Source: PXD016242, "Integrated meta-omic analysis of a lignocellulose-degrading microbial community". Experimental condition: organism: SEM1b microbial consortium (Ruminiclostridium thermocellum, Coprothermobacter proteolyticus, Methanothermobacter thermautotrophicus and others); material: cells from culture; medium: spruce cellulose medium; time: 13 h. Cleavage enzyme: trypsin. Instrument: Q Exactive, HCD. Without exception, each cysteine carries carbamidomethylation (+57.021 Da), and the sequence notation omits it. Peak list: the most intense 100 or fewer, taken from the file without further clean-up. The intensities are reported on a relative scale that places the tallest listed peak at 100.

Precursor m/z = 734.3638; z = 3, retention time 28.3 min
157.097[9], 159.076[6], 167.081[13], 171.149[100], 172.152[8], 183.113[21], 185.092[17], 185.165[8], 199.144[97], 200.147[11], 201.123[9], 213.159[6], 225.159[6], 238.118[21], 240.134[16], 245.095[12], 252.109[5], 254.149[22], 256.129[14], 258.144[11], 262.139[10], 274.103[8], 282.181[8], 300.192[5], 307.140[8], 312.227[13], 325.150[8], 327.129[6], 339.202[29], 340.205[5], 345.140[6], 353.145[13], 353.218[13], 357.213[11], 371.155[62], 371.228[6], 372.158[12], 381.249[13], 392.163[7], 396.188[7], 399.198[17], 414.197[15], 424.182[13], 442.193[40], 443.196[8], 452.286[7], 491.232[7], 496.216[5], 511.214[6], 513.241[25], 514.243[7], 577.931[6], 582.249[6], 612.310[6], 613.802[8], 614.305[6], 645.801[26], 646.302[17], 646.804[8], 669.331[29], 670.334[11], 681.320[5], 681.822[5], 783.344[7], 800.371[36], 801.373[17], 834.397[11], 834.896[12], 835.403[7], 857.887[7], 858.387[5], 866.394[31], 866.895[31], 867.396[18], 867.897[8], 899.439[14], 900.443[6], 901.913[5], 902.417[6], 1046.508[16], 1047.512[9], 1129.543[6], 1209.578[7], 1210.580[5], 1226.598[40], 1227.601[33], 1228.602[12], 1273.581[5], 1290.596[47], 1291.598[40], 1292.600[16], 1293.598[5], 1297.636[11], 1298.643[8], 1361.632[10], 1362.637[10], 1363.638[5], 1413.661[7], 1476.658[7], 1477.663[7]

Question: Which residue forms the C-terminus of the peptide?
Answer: Lysine, K.

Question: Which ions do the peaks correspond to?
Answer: 171.15 = a2 | 199.14 = b2 | 371.16 = internal PSAD | 1290.60 = y11 | 442.19 = internal PSADA | 1291.60 = y11 M+1 | 1226.60 = y11-CH4SO | 800.37 = y7 | 1227.60 = y11-CH4SO M+1 | 866.90 = y16++ M+1 | 866.39 = y16++ | 669.33 = y6 | 645.80 = y11++ | 513.24 = y4 | 238.12 = internal SAP-H2O | 183.11 = internal IS-H2O | 867.40 = y16++ M+2 | 646.30 = y11++ M+1 | 185.09 = internal PS | 801.37 = y7 M+1 | 399.20 = y3 | 1292.60 = y11 M+2 | 1046.51 = y9 | 899.44 = y8 | 256.13 = internal SAP | 167.08 = internal PS-H2O | 381.25 = b4-H2O | 312.23 = b3 | 372.16 = internal PSAD M+1 | 834.90 = y16-CH4SO++ M+1 | 1228.60 = y11-CH4SO M+2 | 245.10 = internal PM[Oxidation] | 1297.64 = y12-CH4SO | 200.15 = b2 M+1 | 834.40 = y16-CH4SO++ | 670.33 = y6 M+1 | 1362.64 = y12 M+1 | 1361.63 = y12 | 262.14 = y2 | 1047.51 = y9 M+1 | 201.12 = internal IS | 157.10 = internal GV | 172.15 = a2 M+1 | 867.90 = y16++ M+3 | 443.20 = internal PSADA M+1 | 1298.64 = y12-CH4SO M+1 | 282.18 = internal VIS-H2O | 185.17 = internal VI-CO | 274.10 = internal SAD | 646.80 = y11++ M+2 | 613.80 = y11-CH4SO++ | 857.89 = y16-NH3++ | 452.29 = b5-H2O | 1476.66 = y13 | 835.40 = y16-CH4SO++ M+2 | 392.16 = internal PM[Oxidation]F | 1477.66 = y13 M+1 | 514.24 = y4 M+1 | 783.34 = y7-NH3 | 491.23 = internal PM[Oxidation]FV | 902.42 = y17++ M+1 | 345.14 = internal SADA | 159.08 = internal SA | 614.31 = y11-CH4SO++ M+1 | 213.16 = internal VI | 900.44 = y8 M+1 | 1129.54 = y10-CH4SO | 371.23 = internal VISA | 612.31 = y5 | 300.19 = internal VIS | 496.22 = y4-NH3 | 858.39 = y16-NH3++ M+1 | 681.32 = y12++ | 1293.60 = y11 M+3 | 252.11 = internal NH | 1363.64 = y12 M+2 | 681.82 = y12++ M+1 | 901.91 = y17++

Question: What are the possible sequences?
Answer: VVISAPSADAPM[Oxidation]FVMGVNHDK (99%)